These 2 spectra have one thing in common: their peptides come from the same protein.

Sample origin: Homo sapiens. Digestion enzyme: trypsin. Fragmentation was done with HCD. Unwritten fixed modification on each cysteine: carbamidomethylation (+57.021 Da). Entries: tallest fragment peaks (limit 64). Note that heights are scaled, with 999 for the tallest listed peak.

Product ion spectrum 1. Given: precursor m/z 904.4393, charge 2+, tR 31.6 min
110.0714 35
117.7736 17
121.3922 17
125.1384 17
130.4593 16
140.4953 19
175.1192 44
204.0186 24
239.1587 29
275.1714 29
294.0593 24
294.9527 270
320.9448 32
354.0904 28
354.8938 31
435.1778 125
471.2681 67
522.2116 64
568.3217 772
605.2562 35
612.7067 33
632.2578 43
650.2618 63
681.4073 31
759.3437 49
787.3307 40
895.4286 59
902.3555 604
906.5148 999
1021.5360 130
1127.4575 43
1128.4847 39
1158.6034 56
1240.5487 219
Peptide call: (pyro)-QWHSQHDPQLPPAQR (0.99)
Marked peaks:
110.0714  H immonium
175.1192  y1
435.1778  b3
471.2681  y4
522.2116  b4
568.3217  y5
632.2578  b5-H2O
650.2618  b5
681.4073  y6
787.3307  b6
895.4286  precursor-H2O++
902.3555  b7
906.5148  y8
1021.5360  y9
1127.4575  b9
1158.6034  y10
1240.5487  b10

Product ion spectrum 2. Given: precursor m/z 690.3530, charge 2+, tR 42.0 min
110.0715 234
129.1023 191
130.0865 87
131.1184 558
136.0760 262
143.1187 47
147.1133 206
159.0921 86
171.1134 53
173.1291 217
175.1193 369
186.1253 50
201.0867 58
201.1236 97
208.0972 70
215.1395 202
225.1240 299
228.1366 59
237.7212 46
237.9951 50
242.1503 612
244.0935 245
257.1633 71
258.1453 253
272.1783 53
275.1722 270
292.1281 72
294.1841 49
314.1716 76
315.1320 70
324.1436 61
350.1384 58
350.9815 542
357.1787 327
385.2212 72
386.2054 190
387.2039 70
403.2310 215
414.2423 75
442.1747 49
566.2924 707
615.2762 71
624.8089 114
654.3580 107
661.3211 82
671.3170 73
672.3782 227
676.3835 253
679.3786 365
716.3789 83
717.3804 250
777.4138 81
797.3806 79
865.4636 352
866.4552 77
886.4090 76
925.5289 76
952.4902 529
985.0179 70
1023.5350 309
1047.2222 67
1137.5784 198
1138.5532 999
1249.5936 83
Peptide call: LQN(deam)ASWIYQQK (0.99)
Marked peaks:
129.1023  y1-H2O
130.0865  y1-NH3
136.0760  Y immonium
147.1133  y1
159.0921  W immonium
225.1240  b2-NH3
242.1503  b2
244.0935  internal QN(deam)
257.1633  y2-H2O
258.1453  y2-NH3
275.1722  y2
292.1281  internal YQ
315.1320  internal QN(deam)A
357.1787  b3
385.2212  y3-H2O
386.2054  y3-NH3
387.2039  internal SWI
403.2310  y3
566.2924  y4
624.8089  y10-H2O++
679.3786  y5
797.3806  b7-NH3
865.4636  y6
952.4902  y7
1023.5350  y8
1138.5532  y9
1249.5936  y10-NH3

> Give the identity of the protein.
Neuromedin-U receptor 2 (NMUR2, Q9GZQ4).

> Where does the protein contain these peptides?
LQNASWIYQQK (7-17), QWHSQHDPQLPPAQR (348-362).

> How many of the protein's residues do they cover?
Sequence coverage is 6% (26 of 415 residues).